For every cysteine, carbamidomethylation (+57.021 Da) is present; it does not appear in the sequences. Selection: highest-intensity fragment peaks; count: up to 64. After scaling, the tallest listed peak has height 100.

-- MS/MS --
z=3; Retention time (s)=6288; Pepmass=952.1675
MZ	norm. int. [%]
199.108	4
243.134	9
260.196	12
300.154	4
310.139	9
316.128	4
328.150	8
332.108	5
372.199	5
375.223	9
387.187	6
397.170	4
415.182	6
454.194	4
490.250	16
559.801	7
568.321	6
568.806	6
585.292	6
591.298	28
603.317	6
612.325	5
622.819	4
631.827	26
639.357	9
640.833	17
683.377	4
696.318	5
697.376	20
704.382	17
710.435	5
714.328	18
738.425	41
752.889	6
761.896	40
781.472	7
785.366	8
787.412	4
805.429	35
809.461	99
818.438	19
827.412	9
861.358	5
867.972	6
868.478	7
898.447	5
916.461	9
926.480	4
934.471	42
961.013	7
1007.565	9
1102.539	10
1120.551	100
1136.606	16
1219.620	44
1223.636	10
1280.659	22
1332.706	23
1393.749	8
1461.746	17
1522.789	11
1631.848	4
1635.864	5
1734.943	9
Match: SGARPVAVAPTESGLELVWETLTDDLK
ID confidence: confident, 99%
Molecular formula: C126H204N32O43; Mass error: +1.6 ppm; Share of listed intensity explained: 92%; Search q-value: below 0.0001; Source protein: Uncharacterized protein (Esi_0032_0001, D7FWZ9); Position in protein: 147-173; Residues the ladder does not order: S1-R4, P5-V6, P10-T11, L26-K27
Marked peaks: y2 260.196; y3 375.223; y4 490.250; y5 591.298; y6 704.382; y7 805.429; y8 934.471; y9 1120.551; y10 1219.620; y11 1332.706; y12 1461.746; y14 1631.848; b4 372.199; b6 568.321; b7 639.357; b8 738.425; b9 809.461; b11 1007.565; b12 1136.606; b12^2 568.806; b13 1223.636; b13^2 612.325; b14 1280.659; b14^2 640.833; b15 1393.749; b15^2 697.376; b16 1522.789; b16^2 761.896; b17 1635.864; b17^2 818.438; b18 1734.943; b18^2 867.972; b19^2 961.013; y7-H2O 787.412; y8-H2O 916.461; y9-H2O 1102.539; b12-H2O^2 559.801; b13-H2O^2 603.317; b14-H2O^2 631.827; b16-H2O^2 752.889; a8 710.435; a9 781.472; int PT 199.108; int LE 243.134; int GLE 300.154; int PTE-H2O 310.139; int WE 316.128; int PTE 328.150; int TDD 332.108; int ESGL 387.187; int PTES 415.182; int PTESGL 585.292; b18^2 isotope 868.478

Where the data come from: The sample derives from Ectocarpus siliculosus. Experimental condition: strain: Ec32; material: histones from isolated nuclei; extract: acid-extracted histones, SDS-PAGE gel band, protease digest. Protein cleavage by trypsin. Data were collected with HCD fragmentation on Q Exactive HF-X.